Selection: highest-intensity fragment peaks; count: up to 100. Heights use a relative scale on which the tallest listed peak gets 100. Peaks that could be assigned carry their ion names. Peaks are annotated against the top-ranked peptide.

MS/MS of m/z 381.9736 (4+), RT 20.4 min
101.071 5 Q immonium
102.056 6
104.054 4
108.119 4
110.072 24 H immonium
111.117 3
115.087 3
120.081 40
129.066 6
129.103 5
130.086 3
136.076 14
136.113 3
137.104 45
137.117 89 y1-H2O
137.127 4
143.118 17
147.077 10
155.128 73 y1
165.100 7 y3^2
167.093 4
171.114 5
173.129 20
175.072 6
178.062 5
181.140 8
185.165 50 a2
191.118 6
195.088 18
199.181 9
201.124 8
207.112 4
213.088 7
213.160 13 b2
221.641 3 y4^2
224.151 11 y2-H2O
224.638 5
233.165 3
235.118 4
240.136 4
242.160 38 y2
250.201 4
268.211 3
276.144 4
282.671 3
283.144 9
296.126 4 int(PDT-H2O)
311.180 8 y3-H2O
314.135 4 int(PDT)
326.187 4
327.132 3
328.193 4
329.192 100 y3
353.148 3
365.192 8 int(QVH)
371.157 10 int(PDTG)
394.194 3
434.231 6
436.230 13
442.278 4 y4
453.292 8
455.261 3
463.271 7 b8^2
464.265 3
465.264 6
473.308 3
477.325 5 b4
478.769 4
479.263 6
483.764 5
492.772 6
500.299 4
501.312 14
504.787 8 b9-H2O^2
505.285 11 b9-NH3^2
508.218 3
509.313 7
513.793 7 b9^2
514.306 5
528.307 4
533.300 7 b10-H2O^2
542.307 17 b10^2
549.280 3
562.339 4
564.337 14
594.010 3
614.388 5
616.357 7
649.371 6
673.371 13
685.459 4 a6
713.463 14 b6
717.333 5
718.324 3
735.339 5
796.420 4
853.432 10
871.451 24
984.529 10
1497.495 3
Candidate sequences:
1. VLK[Label:13C(6)15N(2)]QVHPDTGISSK[Label:13C(6)15N(2)] - 99%
PTMs: a heavy SILAC label on K3 and a heavy SILAC label on K14
Molecular formula: C54[13C]12H113N15[15N]4O21
Cleavages seen: 9 of 13
Measured neutral mass: 1523.865 Da
Order taken from the database: V1-L2, K3-Q4, V5-H6, P7-D8

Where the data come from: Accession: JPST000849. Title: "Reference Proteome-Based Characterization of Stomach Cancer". Material from Homo sapiens was analysed. Recorded for this sample: strain: SNU-16; material: cells; health: stomach cancer; fraction: fraction 6. The enzyme used for digestion was trypsin. Spectra from Q Exactive, fragmentation method HCD.